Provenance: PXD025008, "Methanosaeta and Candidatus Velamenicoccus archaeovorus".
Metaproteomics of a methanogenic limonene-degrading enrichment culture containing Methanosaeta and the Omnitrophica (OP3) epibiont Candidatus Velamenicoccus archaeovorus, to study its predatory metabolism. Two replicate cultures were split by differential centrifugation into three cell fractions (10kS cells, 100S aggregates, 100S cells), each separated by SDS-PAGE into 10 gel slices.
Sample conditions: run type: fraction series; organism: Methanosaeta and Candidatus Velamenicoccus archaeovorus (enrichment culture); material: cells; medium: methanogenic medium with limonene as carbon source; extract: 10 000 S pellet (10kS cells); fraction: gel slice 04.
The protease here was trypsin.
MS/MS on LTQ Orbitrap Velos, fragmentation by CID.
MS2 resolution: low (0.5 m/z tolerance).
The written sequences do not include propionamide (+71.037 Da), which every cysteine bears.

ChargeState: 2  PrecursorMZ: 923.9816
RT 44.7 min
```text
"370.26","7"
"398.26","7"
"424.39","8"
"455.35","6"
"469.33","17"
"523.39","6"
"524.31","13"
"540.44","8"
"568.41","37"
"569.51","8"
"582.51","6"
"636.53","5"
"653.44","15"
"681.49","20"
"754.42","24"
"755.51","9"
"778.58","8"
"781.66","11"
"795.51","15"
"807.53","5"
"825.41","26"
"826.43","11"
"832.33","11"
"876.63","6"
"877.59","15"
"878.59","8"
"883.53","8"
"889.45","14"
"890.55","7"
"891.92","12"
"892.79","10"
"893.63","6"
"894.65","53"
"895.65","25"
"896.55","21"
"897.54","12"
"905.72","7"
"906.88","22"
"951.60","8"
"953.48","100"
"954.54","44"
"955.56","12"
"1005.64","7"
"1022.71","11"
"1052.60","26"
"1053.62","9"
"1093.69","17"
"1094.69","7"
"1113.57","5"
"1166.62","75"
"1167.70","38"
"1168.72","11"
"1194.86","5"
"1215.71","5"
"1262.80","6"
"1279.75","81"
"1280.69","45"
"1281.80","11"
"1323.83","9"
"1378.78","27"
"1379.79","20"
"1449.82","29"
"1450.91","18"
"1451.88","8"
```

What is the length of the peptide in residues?
Its length is 19 residues.

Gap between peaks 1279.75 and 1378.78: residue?
The interval measures 99.03 and matches valine (V), residue mass 99.07.

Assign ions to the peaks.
[(370.26, "a5"), (398.26, "b5"), (469.33, "b6"), (524.31, "y4"), (540.44, "a7"), (568.41, "b7"), (569.51, "b7 13C"), (653.44, "y5"), (681.49, "b8"), (754.42, "y6"), (755.51, "y6 13C"), (778.58, "b9-NH3"), (795.51, "b9"), (807.53, "y7-H2O"), (825.41, "y7"), (826.43, "y7 13C"), (876.63, "b10-H2O"), (877.59, "b10-NH3"), (878.59, "b10-NH3 13C"), (894.65, "b10"), (895.65, "b10 13C"), (951.60, "b11"), (953.48, "y9"), (954.54, "y9 13C"), (1005.64, "b12-NH3"), (1022.71, "b12"), (1052.60, "y10"), (1053.62, "y10 13C"), (1093.69, "b13"), (1094.69, "b13 13C"), (1166.62, "y11"), (1167.70, "y11 13C"), (1194.86, "b14"), (1262.80, "y12-NH3"), (1279.75, "y12"), (1280.69, "y12 13C"), (1323.83, "b15"), (1378.78, "y13"), (1379.79, "y13 13C"), (1449.82, "y14"), (1450.91, "y14 13C")]

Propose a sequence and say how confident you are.
LAGGVAVINVGAATETEM[Oxidation]K
Reliability: 0.99

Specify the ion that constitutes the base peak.
The signal at m/z 953.48 is annotated y9: the last 9 residues (GAATETEMK), charge 1+.

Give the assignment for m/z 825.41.
The m/z 825.41 peak is y7, meaning the last 7 residues (ATETEMK), charge 1+.